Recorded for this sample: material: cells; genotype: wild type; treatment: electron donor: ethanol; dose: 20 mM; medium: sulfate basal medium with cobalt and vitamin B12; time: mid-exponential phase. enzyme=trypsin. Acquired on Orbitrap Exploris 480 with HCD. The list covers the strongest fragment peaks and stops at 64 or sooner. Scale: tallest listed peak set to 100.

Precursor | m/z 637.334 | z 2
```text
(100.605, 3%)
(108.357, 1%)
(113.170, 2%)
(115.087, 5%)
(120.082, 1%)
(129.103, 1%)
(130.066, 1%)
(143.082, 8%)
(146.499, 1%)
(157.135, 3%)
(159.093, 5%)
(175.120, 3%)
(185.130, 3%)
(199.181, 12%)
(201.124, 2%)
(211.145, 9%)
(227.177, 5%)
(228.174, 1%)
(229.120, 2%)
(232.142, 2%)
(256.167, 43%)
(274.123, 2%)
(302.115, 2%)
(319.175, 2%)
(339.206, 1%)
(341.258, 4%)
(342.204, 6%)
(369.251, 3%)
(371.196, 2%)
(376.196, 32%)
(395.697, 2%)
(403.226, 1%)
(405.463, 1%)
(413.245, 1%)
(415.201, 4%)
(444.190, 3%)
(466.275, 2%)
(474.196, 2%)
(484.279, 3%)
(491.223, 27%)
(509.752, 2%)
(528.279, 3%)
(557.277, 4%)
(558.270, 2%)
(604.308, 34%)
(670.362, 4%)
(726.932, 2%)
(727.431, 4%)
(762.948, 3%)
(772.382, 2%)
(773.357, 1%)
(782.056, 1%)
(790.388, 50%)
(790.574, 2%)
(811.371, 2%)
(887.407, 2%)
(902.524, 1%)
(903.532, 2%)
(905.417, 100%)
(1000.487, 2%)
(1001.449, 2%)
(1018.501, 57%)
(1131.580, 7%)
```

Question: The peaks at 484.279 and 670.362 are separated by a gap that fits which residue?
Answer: Peak-to-peak difference 186.083; matches tryptophan (W), residue mass 186.079.

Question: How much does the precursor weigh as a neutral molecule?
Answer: Neutral mass: 1272.653 Da; formula: (m/z − 1.00728) × 2.

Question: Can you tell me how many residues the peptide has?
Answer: The peptide is 12 residues long.

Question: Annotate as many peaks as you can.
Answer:
y1 +R: 175.120
y2 +G: 232.142
y3 +S: 319.175
y4 +G: 376.196
y5 +D: 491.223
y6 +L: 604.308
y7 +W: 790.388
y7^2: 395.697
y8 +D: 905.417
y9 +I: 1018.501
y9^2: 509.752
y10 +I: 1131.580
b2 +AA: 143.082
b3 +I: 256.167
b4 +I: 369.251
b5 +D: 484.279
b6 +W: 670.362
y5-NH3: 474.196
y7-H2O: 772.382
y7-NH3: 773.357
y8-H2O: 887.407
y9-H2O: 1000.487
a2: 115.087
a3: 228.174
a4: 341.258
internal AI-CO: 157.135
internal AI: 185.130
internal II-CO: 199.181
internal ID-CO: 201.124
internal II: 227.177
internal ID: 229.120
internal DW-CO: 274.123
internal DW: 302.115
internal IID: 342.204
internal AIID: 413.245
internal IDW: 415.201
W immonium: 159.093

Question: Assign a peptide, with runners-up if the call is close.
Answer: AAIIDWLDGSGR
Match confidence: 0.99

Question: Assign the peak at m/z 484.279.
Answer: m/z 484.279, ion b5, the first 5 residues (AAIID), charge 1+.